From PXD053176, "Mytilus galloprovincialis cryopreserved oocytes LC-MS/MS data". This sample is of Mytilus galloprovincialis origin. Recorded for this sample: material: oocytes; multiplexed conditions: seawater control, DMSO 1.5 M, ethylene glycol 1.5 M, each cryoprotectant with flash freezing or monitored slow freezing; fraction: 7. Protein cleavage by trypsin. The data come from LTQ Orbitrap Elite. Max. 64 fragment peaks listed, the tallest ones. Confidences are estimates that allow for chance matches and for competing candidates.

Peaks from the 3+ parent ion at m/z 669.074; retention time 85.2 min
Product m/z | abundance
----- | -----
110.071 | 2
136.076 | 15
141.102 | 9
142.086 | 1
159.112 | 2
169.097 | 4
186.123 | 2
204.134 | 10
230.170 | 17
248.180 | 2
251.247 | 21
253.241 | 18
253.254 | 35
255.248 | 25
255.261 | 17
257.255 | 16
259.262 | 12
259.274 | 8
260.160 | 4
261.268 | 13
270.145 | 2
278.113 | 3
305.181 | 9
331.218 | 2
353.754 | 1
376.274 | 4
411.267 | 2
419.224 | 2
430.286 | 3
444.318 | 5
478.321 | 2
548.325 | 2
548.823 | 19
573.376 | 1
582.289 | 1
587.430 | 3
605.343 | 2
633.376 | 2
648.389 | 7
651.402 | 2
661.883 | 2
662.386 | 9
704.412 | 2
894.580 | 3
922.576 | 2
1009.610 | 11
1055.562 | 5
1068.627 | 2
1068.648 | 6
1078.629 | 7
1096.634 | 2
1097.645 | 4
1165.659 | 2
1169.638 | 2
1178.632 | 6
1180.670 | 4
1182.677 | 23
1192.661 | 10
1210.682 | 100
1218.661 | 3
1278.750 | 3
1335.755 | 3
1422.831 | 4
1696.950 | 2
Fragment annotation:
* 376.274 = y1 +K[TMT6plex]
* 633.376 = y3 +QE
* 704.412 = y4 +A
* 1218.661 = y9
* 331.218 = b1 +[TMT6plex]-T
* 430.286 = b2 +V
* 478.321 = b5²⁺ +K[TMT6plex]PA
* 651.402 = b8²⁺ +AFQ
* 230.170 = cleaved tag
Putative peptide: [TMT6plex]-TVK[TMT6plex]PAAFQAQEK[TMT6plex]
Est. probability: 0.90
Could also be: none
PTMs: a TMT 6/10/11-plex tag on the N-terminus, a TMT 6/10/11-plex tag on K3 and a TMT 6/10/11-plex tag on K12; Molecular formula: C83[13C]12H156N19[15N]3O24; Calculated mass: 2004.1976 Da; Matched intensity: 7%; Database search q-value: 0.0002; Species: Mytilus galloprovincialis; Observed mass: 2004.200 Da